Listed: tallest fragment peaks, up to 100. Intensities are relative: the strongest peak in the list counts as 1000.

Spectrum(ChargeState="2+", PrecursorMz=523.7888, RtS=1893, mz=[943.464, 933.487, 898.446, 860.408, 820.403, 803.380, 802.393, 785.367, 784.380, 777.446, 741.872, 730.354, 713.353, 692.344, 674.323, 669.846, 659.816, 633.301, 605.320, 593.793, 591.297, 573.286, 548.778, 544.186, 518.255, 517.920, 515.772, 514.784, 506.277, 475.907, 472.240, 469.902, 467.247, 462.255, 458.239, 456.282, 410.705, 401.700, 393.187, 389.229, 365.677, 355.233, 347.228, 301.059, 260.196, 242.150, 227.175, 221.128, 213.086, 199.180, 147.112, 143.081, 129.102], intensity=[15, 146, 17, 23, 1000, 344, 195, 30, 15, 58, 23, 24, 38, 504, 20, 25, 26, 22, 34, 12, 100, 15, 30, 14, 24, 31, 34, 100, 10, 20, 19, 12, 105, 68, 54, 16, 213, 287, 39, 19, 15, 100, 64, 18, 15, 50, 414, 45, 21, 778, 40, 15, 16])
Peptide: LLQTEDSLK
ID confidence: secure
Elemental formula: C45H79N11O17; Backbone bonds with an ion: 8 of 8; Observed mass: 1045.563 Da; Stretches of unproven order: none
Fragment annotation:
  147.112 y1
  260.196 y2
  347.228 y3
  462.255 y4
  591.297 y5
  692.344 y6
  820.403 y7
  410.705 y7(2+)
  933.487 y8
  467.247 y8(2+)
  227.175 b2
  355.233 b3
  456.282 b4
  129.102 y1-H2O
  573.286 y5-H2O
  802.393 y7-H2O
  803.380 y7-NH3
  401.700 y7-H2O(2+)
  458.239 y8-H2O(2+)
  199.180 a2
  514.784 parent-H2O(2+)
  242.150 int(LQ)
  472.240 int(LQTE)

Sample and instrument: Sampled organism(s): Homo sapiens. Fragmentation type: HCD.